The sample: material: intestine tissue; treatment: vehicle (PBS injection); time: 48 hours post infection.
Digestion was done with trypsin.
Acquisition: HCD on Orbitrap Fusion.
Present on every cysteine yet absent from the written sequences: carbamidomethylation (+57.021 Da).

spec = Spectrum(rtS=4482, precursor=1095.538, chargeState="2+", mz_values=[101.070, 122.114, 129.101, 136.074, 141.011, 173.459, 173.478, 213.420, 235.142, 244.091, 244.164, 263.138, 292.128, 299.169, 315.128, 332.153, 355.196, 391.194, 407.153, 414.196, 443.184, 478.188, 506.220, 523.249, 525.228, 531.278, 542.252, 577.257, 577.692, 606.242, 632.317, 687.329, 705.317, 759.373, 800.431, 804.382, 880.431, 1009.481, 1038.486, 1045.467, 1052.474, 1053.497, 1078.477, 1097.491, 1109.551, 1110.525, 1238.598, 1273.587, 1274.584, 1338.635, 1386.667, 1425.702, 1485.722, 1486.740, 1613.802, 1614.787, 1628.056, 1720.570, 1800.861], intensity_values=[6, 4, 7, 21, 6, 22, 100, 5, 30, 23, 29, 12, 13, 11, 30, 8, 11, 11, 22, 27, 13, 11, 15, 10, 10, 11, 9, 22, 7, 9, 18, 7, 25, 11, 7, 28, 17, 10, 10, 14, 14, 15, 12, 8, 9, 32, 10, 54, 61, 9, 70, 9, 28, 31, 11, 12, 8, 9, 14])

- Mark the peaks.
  {"y12+": 1386.67, "y11+ iso1": 1274.58, "y11+": 1273.59, "y10+": 1110.53, "int. QDA": 315.13, "a2+": 235.14, "y2+": 244.16, "b7+": 804.38, "y13+": 1485.72, "int. DAQV": 414.20, "b6+": 705.32, "int. QD": 244.09, "b5+": 577.26, "int. YQD": 407.15, "Imm-Y": 136.07, "y6+": 632.32, "y8+": 880.43, "b4+": 506.22, "int. QDAQ": 443.18, "int. YQ": 292.13, "b2+": 263.14, "y3-H2O+": 355.20, "y5+": 531.28, "int. AQV": 299.17, "int. YQDA": 478.19, "b3+": 391.19, "y14+": 1613.80, "y9+": 1009.48, "y1-H2O+": 129.10, "Imm-Q": 101.07}

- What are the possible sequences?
  VYQDAQVIYTETFTSAEPK (confident, 99%)

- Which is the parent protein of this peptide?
  Laminin subunit alpha-3 (H4Q32_000434, A0ABQ8LKR2), residues 703 to 721 (other genes whose proteins hold it: 2).

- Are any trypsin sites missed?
  None.

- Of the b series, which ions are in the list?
  b2, b3, b4, b5, b6 and b7.